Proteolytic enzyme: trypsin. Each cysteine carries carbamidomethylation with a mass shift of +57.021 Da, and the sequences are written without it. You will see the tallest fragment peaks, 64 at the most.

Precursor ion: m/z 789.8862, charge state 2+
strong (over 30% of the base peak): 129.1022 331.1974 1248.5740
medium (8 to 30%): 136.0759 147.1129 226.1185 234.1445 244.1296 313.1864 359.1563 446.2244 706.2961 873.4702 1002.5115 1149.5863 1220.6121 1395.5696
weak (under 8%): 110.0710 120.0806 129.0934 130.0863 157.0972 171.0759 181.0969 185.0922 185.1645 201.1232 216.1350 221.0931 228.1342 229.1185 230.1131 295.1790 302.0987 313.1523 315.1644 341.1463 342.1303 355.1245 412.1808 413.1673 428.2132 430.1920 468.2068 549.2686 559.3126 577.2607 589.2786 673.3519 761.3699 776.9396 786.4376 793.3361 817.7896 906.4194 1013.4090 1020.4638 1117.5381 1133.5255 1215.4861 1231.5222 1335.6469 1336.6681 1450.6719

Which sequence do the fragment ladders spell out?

Precursor neutral mass is 1577.758 Da (m/z 789.8862, charge state 2+).

y-ion ladder, read starting at the C-terminus, from H2O plus a proton (19.018):
y1 147.1129: +128.0951 = K
y2 234.1445: +87.0316 = S
y3 331.1974: +97.0529 = P
y4 446.2244: +115.0270 = D
y5 559.3126: +113.0882 = L/I
y6 673.3519: +114.0393 = N
y7 786.4376: +113.0857 = L/I
y8 873.4702: +87.0326 = S
y9 1002.5115: +129.0413 = E
y10 1149.5863: +147.0748 = F
y11 1220.6121: +71.0258 = A
y12 1335.6469: +115.0348 = D
y13 1450.6719: +115.0250 = D
End of the y ladder to MH+: 128.09 = K

b series read N-terminus first; origin at a proton (1.007):
b2 244.1296: +243.1223 = a mass that would fit D + K, or R + S
b3 359.1563: +115.0267 = D
b4 430.1920: +71.0357 = A
b5 577.2607: +147.0687 = F
b7 793.3361: +216.0754 = a mass that would fit D + T, or E + S
b8 906.4194: +113.0833 = L/I
b9 1020.4638: +114.0444 = N
b11 1248.5740: +228.1102 = a mass that would fit D + L/I, or E + V, or M + P
Between the last b ion and the whole peptide (MH+ - H2O): 312.18 = an unread stretch

For the matched peptide, KDDAFESLNLDPSK, the calculated mass is 1577.757 Da. Caveat: nothing in these steps tells L from I.

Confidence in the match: confident, 99%
Labelled peaks: [(331.1974, "y3"), (129.1022, "y1-H2O"), (1248.5740, "b11"), (147.1129, "y1"), (234.1445, "y2"), (1002.5115, "y9"), (873.4702, "y8"), (244.1296, "b2"), (446.2244, "y4"), (313.1864, "y3-H2O"), (1149.5863, "y10"), (226.1185, "b2-H2O"), (1220.6121, "y11"), (359.1563, "b3"), (577.2607, "b5"), (185.0922, "internal PS"), (130.0863, "y1-NH3"), (673.3519, "y6"), (1450.6719, "y13"), (1335.6469, "y12"), (906.4194, "b8"), (341.1463, "b3-H2O"), (430.1920, "b4"), (120.0806, "imm(F)"), (559.3126, "y5"), (412.1808, "b4-H2O"), (549.2686, "a5"), (228.1342, "internal LN"), (216.1350, "a2"), (793.3361, "b7"), (786.4376, "y7"), (157.0972, "internal PS-CO"), (342.1303, "b3-NH3"), (1020.4638, "b9"), (201.1232, "internal SL"), (428.2132, "y4-H2O"), (413.1673, "b4-NH3"), (302.0987, "internal DDA"), (315.1644, "internal SLN"), (229.1185, "internal LD")]